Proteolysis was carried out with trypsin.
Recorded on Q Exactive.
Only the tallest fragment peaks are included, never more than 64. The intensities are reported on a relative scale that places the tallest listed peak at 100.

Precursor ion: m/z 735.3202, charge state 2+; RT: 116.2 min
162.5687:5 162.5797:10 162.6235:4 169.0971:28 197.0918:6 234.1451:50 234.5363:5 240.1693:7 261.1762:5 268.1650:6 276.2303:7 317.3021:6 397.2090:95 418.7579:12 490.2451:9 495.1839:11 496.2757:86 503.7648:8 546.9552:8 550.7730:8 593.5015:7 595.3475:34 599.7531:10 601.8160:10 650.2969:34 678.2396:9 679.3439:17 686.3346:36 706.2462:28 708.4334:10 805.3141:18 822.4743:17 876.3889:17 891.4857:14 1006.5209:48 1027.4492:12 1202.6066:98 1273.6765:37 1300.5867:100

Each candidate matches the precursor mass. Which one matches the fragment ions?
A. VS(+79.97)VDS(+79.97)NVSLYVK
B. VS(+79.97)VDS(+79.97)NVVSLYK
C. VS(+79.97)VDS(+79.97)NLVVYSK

VS(+79.97)VDS(+79.97)NLVVYSK, candidate C. Matched b and y ions: 2 for A, 2 for B and 6 for C.

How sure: 0.99
Annotation: 234.1451: y2 | 397.2090: y3 | 496.2757: y4 | 595.3475: y5 | 708.4334: y6 | 822.4743: y7 | 1006.5209: y9-H3PO4 | 503.7648: y9-H3PO4++ | 169.0971: b2-H3PO4 | 268.1650: b3-H3PO4 | 876.3889: b8-H3PO4 | 686.3346: precursor-H3PO4++